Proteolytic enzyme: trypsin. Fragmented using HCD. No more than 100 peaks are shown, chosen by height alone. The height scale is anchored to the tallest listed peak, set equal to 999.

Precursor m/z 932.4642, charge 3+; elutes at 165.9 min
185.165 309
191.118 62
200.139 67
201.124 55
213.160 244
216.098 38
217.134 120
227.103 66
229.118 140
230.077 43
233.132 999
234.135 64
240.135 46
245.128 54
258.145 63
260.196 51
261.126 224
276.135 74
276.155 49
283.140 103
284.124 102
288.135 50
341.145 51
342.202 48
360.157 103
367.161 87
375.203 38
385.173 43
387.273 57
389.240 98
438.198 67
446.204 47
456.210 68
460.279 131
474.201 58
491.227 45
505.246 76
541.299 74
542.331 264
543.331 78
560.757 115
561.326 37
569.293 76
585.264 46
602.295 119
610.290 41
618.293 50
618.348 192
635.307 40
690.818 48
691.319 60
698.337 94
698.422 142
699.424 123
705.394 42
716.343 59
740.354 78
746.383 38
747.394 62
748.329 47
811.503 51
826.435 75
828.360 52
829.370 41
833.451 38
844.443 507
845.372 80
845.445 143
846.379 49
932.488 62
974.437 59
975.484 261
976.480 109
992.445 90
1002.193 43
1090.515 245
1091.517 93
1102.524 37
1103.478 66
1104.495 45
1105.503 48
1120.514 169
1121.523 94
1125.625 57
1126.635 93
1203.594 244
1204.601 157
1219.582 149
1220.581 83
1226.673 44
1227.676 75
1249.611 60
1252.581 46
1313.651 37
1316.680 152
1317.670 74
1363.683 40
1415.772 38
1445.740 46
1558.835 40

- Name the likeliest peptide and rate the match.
  M[Oxidation]LPFDNKNEFQVIIDMPEGTALEK (0.90)

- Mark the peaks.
  233.132 [a2+], 844.443 [y8+], 975.484 [y9+], 1090.515 [y10+], 1203.594 [y11+], 261.126 [b2+], 618.348 [y6+], 1204.601 [y11+ isotope], 1316.680 [y12+], 845.445 [y8+ isotope], 229.118 [internal ID], 460.279 [y4+], 217.134 [internal PF-CO], 602.295 [y11++], 976.480 [y9+ isotope], 360.157 [internal PFD], 284.124 [internal PEG], 389.240 [y3+], 1091.517 [y10+ isotope], 740.354 [b12++], 505.246 [b4+], 569.293 [internal PEGTAL], 826.435 [y8-H2O+], 276.135 [internal FQ], 456.210 [internal PEGTA], 227.103 [internal PE], 234.135 [a2+ isotope], 258.145 [y2-H2O+], 747.394 [y7+], 691.319 [b11++ isotope], 716.343 [internal PFDNKN], 474.201 [internal PFDN], 201.124 [internal ID-CO], 245.128 [internal PF], 276.155 [y2+], 1105.503 [b9+], 690.818 [b11++], 342.202 [internal IID], 1252.581 [b10+], 230.077 [internal DN], 385.173 [internal PEGT], 375.203 [internal FQV], 561.326 [y5+]
Probably co-isolated: VIVEGDNVSDSQADVLAHDIASKIESEAQYPGQIK/4 at m/z 932.22, with 213.160 [b2+], 260.196 [y2+], 542.331 [y5+], 705.394 [y6+], 833.451 [y7+], 1249.611 [y11+]